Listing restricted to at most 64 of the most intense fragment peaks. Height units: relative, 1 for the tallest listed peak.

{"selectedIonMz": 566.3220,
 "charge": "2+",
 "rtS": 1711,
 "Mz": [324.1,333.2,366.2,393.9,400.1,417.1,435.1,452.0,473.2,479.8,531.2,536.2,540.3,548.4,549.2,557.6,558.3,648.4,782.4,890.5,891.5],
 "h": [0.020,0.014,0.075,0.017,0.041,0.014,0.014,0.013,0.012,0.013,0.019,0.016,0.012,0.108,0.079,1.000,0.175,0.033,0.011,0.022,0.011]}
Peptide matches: {"QLNKSVESVK": "55%"}
Measured neutral mass: 1130.629 Da
Fragment ions: p-H2O++ = 557.6; y6 = 648.4; y8 = 890.5; y8 isotope = 891.5

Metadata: Experimental condition: organism: Bacillus subtilis; strain: 168 trp+; material: cells; extract: Arg-C digest; method: LTQ Orbitrap Elite, CID. Fragmentation by CID. Fragment masses are of low resolution, good to about 0.5 m/z.